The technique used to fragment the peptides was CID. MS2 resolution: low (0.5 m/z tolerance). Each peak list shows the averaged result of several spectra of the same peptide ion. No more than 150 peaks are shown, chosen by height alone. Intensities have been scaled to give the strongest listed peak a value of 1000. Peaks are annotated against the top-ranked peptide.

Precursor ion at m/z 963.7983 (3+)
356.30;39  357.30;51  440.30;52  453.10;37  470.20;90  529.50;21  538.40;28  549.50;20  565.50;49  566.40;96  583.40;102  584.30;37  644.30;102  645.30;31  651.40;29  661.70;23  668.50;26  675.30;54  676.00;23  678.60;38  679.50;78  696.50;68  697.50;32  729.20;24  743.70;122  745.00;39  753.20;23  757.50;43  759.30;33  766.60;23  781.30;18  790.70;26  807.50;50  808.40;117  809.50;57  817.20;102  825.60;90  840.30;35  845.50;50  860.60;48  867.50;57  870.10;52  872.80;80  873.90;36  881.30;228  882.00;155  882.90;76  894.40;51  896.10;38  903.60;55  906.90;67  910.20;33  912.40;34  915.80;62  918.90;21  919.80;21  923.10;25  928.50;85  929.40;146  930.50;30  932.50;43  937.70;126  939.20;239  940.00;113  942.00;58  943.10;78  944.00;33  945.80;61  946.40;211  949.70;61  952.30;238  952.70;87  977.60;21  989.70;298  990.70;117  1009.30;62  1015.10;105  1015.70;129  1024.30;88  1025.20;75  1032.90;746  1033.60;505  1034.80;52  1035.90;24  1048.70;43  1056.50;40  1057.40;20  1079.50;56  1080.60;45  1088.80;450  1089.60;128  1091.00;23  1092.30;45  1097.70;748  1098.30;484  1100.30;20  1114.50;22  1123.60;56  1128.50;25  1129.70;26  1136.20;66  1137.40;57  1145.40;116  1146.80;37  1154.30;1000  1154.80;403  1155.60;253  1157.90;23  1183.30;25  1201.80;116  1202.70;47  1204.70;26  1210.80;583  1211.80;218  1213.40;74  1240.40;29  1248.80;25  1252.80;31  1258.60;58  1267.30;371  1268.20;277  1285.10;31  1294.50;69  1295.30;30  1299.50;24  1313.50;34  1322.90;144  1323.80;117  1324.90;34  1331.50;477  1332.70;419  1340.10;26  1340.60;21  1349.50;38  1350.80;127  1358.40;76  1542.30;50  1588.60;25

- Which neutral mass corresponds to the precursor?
  2888.373 Da, calculated as (m/z − 1.00728) × 3.

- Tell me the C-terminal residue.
  Arginine (R)

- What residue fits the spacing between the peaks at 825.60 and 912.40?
  Peak-to-peak difference 86.80; matches serine (S), residue mass 87.03.

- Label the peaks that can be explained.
  440.30  y(3) +HQR
644.30  y(5) +GF
757.50  y(6) +L
928.50  y(8) +GN
1056.50  y(9) +Q
743.70  y(12)++ +HYE
817.20  y(13)++ +F
881.30  y(14)++ +E
939.20  y(15)++ +D
989.70  y(16)++ +T
1032.90  y(17)++ +S
1097.70  y(18)++ +E
1154.30  y(19)++ +L
1210.80  y(20)++ +L
1267.30  y(21)++ +L
1331.50  y(22)++ +E
357.30  b(3) +NIE
470.20  b(4) +L
583.40  b(5) +L
696.50  b(6) +L
825.60  b(7) +E
912.40  b(8) +S
1128.50  b(10) +TD
1201.80  y(20)-H2O++
566.40  b(5)-NH3
584.30  b(5) iso1
645.30  y(5) iso1
697.50  b(6) iso1
1057.40  y(9) iso1

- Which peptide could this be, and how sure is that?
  {"NIELLLESTDEFHYEQGNLGFHQR": "confident"}

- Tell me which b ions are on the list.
  b3, b4, b5, b6, b7, b8 and b10.